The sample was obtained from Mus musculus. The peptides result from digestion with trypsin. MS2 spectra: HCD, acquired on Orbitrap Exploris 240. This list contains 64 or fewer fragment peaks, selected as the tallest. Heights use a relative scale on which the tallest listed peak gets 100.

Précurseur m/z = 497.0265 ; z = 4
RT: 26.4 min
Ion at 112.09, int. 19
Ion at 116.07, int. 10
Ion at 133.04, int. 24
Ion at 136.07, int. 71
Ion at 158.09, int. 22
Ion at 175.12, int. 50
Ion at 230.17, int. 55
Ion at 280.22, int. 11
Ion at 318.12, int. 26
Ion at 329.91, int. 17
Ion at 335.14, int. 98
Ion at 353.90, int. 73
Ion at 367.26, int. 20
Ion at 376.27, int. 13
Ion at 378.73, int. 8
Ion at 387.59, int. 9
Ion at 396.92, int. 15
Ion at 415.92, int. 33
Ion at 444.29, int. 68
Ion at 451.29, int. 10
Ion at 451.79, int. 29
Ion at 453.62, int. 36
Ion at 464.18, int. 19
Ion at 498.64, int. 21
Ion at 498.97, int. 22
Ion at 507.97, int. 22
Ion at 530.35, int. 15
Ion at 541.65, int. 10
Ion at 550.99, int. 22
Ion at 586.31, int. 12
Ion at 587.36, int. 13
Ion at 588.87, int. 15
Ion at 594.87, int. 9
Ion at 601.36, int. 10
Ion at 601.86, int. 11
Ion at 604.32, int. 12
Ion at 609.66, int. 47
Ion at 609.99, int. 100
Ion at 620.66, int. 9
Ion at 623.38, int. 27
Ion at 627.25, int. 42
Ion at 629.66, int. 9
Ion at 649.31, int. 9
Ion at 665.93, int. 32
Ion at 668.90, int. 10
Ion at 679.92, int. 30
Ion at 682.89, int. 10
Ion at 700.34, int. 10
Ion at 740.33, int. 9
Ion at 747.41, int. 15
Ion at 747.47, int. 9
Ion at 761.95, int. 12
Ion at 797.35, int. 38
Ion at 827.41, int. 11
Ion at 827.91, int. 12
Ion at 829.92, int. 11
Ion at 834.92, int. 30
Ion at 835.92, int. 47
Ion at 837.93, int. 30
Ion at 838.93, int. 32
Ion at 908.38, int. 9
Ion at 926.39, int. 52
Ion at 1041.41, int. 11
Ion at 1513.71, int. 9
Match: [TMT6plex]-K[TMT6plex]K[TMT6plex]DEGLYEC[Carbamidomethyl]R [0.99]
Modified residues: a TMT 6/10/11-plex tag on the N-terminus, a TMT 6/10/11-plex tag on K1, a TMT 6/10/11-plex tag on K2 and carbamidomethylation on C9
Molecular formula: C78[13C]12H148N19[15N]3O25S
Precursor error: -12.6 ppm
Backbone bonds with an ion: 8 of 9
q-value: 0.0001
Protein match: V-set and transmembrane domain-containing protein 2A (Vstm2a, Q8R0A6)
Protein's organism: Mus musculus
Measured neutral mass: 1984.077 Da
Fragment annotation: immonium R-17 (112.09) | immonium C(cam) (133.04) | immonium Y (136.07) | y1-17 (158.09) | y1 (175.12) | intact tag (230.17) | y2-17 (318.12) | y2 (335.14) | b3(3+) (353.90) | b4(3+) (396.92) | b5(3+) (415.92) | b6(3+) (453.62) | y3 (464.18) | b7(3+) (507.97) | b3(2+) (530.35) | b8(3+) (550.99) | b4(2+) (594.87) | b5(2+) (623.38) | y4 (627.25) | b6(2+) (679.92) | y5 (740.33) | y6 (797.35) | y7-18 (908.38) | y7 (926.39) | y8 (1041.41)